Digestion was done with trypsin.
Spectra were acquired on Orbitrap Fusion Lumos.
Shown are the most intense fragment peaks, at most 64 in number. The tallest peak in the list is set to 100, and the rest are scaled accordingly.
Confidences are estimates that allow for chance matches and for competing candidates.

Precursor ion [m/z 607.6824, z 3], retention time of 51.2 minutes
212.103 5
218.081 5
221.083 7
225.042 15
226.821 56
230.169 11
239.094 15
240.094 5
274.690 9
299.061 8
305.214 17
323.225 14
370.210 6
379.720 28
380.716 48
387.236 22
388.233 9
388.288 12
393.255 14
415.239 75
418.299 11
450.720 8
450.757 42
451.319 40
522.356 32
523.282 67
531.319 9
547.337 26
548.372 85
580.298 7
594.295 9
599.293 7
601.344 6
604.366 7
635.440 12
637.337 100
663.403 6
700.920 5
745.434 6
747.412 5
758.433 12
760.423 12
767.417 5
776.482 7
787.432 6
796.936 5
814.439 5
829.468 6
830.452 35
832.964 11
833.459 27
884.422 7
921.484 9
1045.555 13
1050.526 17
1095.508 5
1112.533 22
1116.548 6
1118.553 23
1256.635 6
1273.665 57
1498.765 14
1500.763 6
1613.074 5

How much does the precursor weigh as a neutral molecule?
(m/z − 1.00728) × 3 = 1820.025 Da.

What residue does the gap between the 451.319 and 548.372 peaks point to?
The two peaks differ by 97.053; this matches proline (P), residue mass 97.053.

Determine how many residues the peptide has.
A total of 11 residues.

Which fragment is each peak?
mz,ion
274.690,y2 2+
305.214,intact tag
380.716,b4 2+
451.319,y1
523.282,b7 2+
548.372,y2
637.337,b9 2+
663.403,y3
760.423,b4
776.482,y4
814.439,b5-NH3
1045.555,b7
1256.635,b9-NH3
1273.665,b9

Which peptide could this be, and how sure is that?
(+304.21)-SRPDAVDLDPK(+304.21)
ID confidence: 0.99

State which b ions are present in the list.
b4, b7 and b9.

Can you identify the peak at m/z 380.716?
It is b4 2+ at m/z 380.716: the first 4 residues (SRPD), charge 2+.

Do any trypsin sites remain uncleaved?
There are none.

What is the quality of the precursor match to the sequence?
m/z (calc) = 607.6836; error = -1.9 ppm.